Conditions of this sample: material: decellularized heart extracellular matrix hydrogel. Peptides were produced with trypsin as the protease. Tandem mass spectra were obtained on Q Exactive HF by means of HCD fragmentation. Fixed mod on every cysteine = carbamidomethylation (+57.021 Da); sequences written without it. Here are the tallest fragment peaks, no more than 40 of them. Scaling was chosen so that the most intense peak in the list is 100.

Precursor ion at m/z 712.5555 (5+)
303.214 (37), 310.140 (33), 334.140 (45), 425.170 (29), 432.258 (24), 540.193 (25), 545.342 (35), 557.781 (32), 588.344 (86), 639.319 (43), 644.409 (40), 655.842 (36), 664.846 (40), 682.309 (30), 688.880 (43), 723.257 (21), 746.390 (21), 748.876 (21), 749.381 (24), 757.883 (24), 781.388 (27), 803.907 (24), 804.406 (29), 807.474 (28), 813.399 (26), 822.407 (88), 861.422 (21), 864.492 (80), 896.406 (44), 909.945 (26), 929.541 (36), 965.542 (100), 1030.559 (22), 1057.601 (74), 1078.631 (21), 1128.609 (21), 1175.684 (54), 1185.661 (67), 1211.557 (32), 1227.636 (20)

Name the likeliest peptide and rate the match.
FGEITKDSVHLTWEPPDDDGGSPLTGYVIEKR - 0.99

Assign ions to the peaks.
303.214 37 y2
310.140 33 PPD internal
334.140 45 b3
425.170 29 n/a
432.258 24 y3
540.193 25 PPDDD internal
545.342 35 y4
557.781 32 b10++
588.344 86 y10++
639.319 43 y18+++
644.409 40 y5
655.842 36 b12-H2O++
664.846 40 b12++
682.309 30 n/a
688.880 43 y13++
723.257 21 n/a
746.390 21 y14++
748.876 21 b13-H2O++
749.381 24 b13-H2O++ iso1
757.883 24 b13++
781.388 27 n/a
803.907 24 y15++
804.406 29 y15++ iso1
807.474 28 y6
813.399 26 b14-H2O++
822.407 88 b14++
861.422 21 y16++
864.492 80 y7
896.406 44 n/a
909.945 26 y17++
929.541 36 n/a
965.542 100 y8
1030.559 22 n/a
1057.601 74 n/a
1078.631 21 y9
1128.609 21 n/a
1175.684 54 y10
1185.661 67 n/a
1211.557 32 n/a
1227.636 20 b11

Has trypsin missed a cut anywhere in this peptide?
2 (after K6 and K31).